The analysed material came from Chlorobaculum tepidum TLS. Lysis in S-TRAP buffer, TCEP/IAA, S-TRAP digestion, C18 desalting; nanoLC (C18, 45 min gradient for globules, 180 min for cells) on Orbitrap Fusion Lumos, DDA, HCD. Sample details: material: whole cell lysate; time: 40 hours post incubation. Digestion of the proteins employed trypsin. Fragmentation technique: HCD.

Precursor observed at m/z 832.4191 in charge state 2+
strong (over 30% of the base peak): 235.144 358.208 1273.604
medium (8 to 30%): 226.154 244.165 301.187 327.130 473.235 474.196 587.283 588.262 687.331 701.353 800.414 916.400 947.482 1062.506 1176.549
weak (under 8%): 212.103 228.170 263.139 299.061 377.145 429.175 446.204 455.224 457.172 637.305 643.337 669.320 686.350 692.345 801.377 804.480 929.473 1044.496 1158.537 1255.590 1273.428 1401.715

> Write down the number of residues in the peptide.
15 residues.

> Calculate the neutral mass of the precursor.
Applying (m/z − 1.00728) × 2 yields 1662.824 Da.

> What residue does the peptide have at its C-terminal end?
Lysine (K).

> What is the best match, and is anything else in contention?
YVKPNDFLVDN(deam)GGPK (prob. 0.99)

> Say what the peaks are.
int PN 212.103, y(2)-H2O 226.154, int VK 228.170, a(2) 235.144, y(2) 244.165, b(2) 263.139, y(3) 301.187, int PND 327.130, y(4) 358.208, int NDF 377.145, int KPND 455.224, y(5) 473.235, int PNDF 474.196, int PNDFL 587.283, y(6) 588.262, y(12) 2+ 637.305, y(7)-H2O 669.320, int PNDFLV 686.350, y(7) 687.331, y(13)-H2O 2+ 692.345, y(13) 2+ 701.353, y(8) 800.414, y(9)-H2O 929.473, y(9) 947.482, y(10)-H2O 1044.496, y(10) 1062.506, y(11)-H2O 1158.537, y(11) 1176.549, y(12)-H2O 1255.590, y(12) 1273.604

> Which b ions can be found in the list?
b2.

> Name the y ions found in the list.
y2, y3, y4, y5, y6, y7, y8, y9, y10, y11, y12 and y13.

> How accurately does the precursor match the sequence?
theoretical_mz=832.4199; error=-1.0 ppm.

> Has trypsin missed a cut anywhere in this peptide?
The peptide contains none.